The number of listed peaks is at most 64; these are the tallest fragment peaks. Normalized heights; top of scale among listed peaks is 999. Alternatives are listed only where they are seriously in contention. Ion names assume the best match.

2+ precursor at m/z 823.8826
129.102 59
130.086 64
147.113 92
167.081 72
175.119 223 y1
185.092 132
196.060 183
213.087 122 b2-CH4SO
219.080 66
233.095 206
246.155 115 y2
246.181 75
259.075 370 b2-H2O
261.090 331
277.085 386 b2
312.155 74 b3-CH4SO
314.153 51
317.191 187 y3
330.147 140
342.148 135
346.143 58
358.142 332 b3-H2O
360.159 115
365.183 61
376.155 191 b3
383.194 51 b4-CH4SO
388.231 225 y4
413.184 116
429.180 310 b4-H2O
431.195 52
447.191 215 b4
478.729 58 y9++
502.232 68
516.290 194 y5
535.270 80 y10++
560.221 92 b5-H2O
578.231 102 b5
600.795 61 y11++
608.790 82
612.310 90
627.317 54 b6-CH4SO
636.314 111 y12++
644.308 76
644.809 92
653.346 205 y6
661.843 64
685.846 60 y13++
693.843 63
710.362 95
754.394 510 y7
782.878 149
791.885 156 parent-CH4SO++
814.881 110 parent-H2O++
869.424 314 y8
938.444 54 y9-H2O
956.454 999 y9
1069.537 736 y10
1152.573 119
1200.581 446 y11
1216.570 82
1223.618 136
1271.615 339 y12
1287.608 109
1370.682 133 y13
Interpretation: EM[Oxidation]VAMLSDTHQAAAR
Conf.: very high, 99%
Modifications: oxidation on M2
Formula: C66H111N21O24S2
Calculated mass: 1645.7552 Da
Precursor error: -2.8 ppm
Bond coverage: 13 of 14
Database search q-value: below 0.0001
Protein match: Soluble lytic murein transglycosylase SdpA (sdpA, A0A0H3C7P1)
Location: 224-238
Organism: Caulobacter vibrioides
Precursor neutral mass: 1645.751 Da
Residues whose order the peaks leave open: E1-M2

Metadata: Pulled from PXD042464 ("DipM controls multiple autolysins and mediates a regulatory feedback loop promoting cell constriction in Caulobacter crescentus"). This sample is of Caulobacter vibrioides origin. Recorded for this sample: strain: NA1000 derivative; material: cells; extract: anti-FLAG co-immunoprecipitation after formaldehyde crosslinking. Proteins were proteolysed with trypsin. The mass spectrometer used was Q Exactive Plus, with HCD as the fragmentation method.